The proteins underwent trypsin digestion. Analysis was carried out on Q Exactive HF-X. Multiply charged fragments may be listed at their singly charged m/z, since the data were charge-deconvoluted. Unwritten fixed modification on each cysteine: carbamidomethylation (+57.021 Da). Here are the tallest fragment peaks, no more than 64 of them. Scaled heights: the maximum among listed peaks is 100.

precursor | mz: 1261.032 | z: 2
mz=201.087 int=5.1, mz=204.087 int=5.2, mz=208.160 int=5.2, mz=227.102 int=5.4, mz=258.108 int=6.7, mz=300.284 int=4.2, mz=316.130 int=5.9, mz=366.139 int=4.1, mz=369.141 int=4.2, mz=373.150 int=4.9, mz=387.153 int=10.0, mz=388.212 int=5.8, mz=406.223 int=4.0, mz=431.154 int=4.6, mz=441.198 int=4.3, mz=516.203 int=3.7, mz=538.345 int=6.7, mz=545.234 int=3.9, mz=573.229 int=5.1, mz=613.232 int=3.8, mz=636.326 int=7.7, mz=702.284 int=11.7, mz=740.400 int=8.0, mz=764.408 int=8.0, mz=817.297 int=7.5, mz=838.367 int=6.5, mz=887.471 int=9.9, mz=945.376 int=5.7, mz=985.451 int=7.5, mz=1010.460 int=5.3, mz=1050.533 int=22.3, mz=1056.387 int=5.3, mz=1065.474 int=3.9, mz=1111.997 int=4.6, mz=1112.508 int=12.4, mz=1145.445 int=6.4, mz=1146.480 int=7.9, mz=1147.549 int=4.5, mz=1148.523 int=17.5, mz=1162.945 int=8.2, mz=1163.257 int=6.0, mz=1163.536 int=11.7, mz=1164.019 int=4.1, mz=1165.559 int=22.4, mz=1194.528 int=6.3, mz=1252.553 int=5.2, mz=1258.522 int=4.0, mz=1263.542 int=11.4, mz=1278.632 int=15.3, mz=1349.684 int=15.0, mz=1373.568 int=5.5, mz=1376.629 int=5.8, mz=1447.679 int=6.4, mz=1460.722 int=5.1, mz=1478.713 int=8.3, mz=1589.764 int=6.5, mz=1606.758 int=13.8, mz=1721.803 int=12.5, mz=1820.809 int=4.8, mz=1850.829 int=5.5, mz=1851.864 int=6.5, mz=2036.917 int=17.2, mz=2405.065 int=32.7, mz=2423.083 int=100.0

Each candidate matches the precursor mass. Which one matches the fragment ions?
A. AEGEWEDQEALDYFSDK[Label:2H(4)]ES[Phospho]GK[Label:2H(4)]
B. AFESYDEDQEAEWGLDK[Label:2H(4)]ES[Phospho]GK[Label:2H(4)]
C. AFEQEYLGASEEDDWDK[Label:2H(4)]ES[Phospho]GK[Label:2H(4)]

It's A: AEGEWEDQEALDYFSDK[Label:2H(4)]ES[Phospho]GK[Label:2H(4)].

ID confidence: almost certain, 99%
Interpreted peaks:
y2+ 208.160
y5+ 636.326
y7+ 838.367
y8+ 985.451
y9+ 1148.523
y10+ 1263.542
y11+ 1376.629
y12+ 1447.679
b2+ 201.087
b3+ 258.108
b4+ 387.153
b5+ 573.229
b6+ 702.284
b7+ 817.297
b8+ 945.376
b10+ 1145.445
b11+ 1258.522
b12+ 1373.568
y4-H3PO4+ 406.223
y5-H3PO4+ 538.345
y7-H3PO4+ 740.400
y8-H3PO4+ 887.471
y9-H3PO4+ 1050.533
y10-H3PO4+ 1165.559
y11-H3PO4+ 1278.632
y12-H3PO4+ 1349.684
y13-H3PO4+ 1478.713
y14-H3PO4+ 1606.758
y15-H3PO4+ 1721.803
y16-H3PO4+ 1850.829
y17-H3PO4+ 2036.917
y19-H3PO4++ 1111.997
b4-H2O+ 369.141
b9-H2O+ 1056.387
a5+ 545.234
int. EW 316.130
int. GEW 373.150